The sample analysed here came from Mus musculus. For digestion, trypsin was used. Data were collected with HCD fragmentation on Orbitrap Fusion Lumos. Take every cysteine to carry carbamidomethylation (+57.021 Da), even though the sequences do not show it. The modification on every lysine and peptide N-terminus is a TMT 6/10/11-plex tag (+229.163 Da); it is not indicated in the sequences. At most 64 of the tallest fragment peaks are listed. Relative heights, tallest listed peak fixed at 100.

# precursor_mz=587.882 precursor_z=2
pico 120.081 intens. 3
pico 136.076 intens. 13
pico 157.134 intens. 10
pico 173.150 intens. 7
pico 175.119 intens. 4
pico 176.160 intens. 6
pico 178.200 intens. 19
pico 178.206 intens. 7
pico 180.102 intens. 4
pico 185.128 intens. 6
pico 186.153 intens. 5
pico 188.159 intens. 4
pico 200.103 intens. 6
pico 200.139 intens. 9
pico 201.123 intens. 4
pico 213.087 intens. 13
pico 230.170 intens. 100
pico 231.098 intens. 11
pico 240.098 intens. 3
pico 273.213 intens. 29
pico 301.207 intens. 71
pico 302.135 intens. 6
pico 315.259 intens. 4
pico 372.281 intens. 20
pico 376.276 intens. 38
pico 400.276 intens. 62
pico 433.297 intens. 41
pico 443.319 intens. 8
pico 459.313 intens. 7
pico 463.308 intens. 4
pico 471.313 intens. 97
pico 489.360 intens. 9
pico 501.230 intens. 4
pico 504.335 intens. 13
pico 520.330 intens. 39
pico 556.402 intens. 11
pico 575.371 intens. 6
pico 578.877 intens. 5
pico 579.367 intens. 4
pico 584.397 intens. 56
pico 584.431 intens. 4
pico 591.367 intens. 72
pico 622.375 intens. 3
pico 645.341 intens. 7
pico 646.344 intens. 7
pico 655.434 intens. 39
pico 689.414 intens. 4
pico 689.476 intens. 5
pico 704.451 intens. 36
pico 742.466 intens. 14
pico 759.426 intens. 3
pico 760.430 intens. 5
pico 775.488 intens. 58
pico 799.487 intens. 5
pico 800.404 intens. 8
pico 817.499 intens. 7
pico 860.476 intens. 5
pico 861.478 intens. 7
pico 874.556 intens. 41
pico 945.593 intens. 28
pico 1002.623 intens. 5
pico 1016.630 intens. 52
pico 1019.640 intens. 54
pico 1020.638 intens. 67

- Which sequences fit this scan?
  AVAIASGK
Assignment confidence: 99%

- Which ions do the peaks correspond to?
  AI-CO internal 157.134, AI internal 185.128, intact tag 230.170, a1 273.213, b1 301.207, a2 372.281, y1 376.276, b2 400.276, y2 433.297, a3 443.319, b3 471.313, y3 520.330, a4 556.402, p-H2O++ 578.877, p-NH3++ 579.367, b4 584.397, y4 591.367, b5 655.434, y5 704.451, b6 742.466, y6 775.488, b7 799.487, y7 874.556

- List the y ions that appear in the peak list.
  y1, y2, y3, y4, y5, y6 and y7.